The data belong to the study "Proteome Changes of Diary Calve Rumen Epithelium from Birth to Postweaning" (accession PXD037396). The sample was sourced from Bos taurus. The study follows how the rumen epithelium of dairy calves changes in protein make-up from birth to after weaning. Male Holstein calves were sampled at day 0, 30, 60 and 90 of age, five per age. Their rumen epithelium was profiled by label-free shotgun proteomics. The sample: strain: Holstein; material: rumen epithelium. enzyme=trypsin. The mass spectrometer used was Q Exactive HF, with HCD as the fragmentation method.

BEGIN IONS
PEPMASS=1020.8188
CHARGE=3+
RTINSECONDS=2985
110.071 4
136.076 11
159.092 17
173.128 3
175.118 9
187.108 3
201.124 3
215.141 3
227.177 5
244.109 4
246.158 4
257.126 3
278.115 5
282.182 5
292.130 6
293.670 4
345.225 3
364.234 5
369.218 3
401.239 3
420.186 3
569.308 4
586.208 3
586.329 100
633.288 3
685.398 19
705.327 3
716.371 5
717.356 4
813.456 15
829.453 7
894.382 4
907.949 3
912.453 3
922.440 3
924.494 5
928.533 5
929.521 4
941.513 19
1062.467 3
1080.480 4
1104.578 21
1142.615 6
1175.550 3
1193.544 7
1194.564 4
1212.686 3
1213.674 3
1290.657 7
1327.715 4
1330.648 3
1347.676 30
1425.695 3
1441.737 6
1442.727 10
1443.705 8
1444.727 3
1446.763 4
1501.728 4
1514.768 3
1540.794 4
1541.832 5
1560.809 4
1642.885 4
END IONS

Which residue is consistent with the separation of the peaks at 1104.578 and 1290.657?
The step is 186.079; tryptophan (W) has residue mass 186.079 and matches it.

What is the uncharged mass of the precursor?
3059.435 Da [(m/z − 1.00728) × 3].

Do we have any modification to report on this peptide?
Yes: carbamidomethylation on C5.

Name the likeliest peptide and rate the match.
VSITC(+57.02)SGSSSNIGSYNVGWYQQVPGSGLR - high, 99%

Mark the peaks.
586.329: y6
1347.676: y12
1104.578: y10
941.513: y9
685.398: y7
159.092: W immonium
813.456: y8
136.076: Y immonium
175.118: y1
1290.657: y11
1193.544: b12
292.130: int YQ
278.115: int YN
282.182: b3-H2O
924.494: y9-NH3
569.308: y6-NH3
1446.763: y13
293.670: y6(2+)
244.109: int GW
1560.809: y14
401.239: b4
257.126: int QQ
420.186: int YQQ
173.128: int SI-CO
187.108: b2
345.225: y3
1330.648: y12-NH3
215.141: int IT
705.327: b7
201.124: int SI

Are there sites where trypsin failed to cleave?
Zero missed sites.

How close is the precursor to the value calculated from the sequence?
Theory gives m/z 1020.8208; the error is then -2.0 ppm.

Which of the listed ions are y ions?
y1, y3, y6, y7, y8, y9, y10, y11, y12, y13 and y14.

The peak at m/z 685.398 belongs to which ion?
Identity of m/z 685.398: y7 - the last 7 residues (VPGSGLR), charge 1+.